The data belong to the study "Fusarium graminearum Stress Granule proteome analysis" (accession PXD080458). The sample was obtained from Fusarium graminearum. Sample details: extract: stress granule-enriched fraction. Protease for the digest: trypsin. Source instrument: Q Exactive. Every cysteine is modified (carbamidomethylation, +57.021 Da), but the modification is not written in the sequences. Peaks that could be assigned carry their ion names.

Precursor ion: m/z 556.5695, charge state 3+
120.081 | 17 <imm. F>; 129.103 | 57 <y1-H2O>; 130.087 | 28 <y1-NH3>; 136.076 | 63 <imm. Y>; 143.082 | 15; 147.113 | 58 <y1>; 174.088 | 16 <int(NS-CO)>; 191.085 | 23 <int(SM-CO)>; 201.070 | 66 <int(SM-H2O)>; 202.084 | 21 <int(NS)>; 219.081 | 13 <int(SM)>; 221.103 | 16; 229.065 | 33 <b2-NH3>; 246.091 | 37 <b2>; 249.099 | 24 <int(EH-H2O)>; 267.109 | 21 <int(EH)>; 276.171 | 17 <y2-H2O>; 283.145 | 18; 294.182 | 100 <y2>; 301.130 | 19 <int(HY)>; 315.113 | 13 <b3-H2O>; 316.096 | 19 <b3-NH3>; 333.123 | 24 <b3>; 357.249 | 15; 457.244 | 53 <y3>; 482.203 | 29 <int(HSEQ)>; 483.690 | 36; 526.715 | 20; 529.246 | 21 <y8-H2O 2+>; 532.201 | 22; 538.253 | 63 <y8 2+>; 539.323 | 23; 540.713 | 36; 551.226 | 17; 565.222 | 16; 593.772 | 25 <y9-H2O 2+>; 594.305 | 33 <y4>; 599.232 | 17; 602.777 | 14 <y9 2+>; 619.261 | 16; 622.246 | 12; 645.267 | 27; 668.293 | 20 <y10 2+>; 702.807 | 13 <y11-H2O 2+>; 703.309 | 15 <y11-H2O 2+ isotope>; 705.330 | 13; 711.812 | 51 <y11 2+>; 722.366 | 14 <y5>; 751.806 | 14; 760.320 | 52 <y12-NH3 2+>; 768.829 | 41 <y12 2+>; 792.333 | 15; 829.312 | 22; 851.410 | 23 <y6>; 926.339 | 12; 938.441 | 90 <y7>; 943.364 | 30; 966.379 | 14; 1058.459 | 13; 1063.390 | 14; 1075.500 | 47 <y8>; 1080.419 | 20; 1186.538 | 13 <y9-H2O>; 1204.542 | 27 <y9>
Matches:
1. MNSMEHSEQHYFK	firm, 99%
Theoretical neutral mass: 1666.6868 Da | Precursor error: -0.1 ppm | Bond coverage: 12 of 12 | Neutral mass: 1666.687 Da | Order not shown by the fragments: none